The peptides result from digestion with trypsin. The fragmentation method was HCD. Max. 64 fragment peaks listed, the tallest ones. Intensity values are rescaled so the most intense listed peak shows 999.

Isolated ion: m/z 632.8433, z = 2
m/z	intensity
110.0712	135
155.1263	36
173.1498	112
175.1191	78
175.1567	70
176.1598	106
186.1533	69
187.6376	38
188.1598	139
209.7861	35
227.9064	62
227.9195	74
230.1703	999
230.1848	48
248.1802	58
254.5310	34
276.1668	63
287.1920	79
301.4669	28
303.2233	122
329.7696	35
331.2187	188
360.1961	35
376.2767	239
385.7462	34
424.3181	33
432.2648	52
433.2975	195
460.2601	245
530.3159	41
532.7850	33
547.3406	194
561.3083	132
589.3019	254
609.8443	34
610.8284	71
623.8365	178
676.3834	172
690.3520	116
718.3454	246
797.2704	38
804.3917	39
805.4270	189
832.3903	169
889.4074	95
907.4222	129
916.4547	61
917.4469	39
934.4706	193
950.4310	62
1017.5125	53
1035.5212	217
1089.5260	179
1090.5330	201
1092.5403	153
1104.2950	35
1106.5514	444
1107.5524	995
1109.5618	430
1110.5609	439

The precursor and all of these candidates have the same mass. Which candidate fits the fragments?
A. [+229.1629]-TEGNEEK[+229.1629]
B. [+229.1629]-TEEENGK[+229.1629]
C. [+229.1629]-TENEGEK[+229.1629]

B. b and y ion matches: 6 for A, 12 for B and 6 for C.

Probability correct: 0.99
Explained peaks: 230.1703 tag ion, 303.2233 a1, 331.2187 b1, 376.2767 y1, 432.2648 a2, 433.2975 y2, 460.2601 b2, 530.3159 y3-NH3, 547.3406 y3, 561.3083 a3, 589.3019 b3, 623.8365 precursor-H2O++, 676.3834 y4, 690.3520 a4, 718.3454 b4, 804.3917 a5, 805.4270 y5, 832.3903 b5, 889.4074 b6, 916.4547 y6-H2O, 917.4469 y6-NH3, 934.4706 y6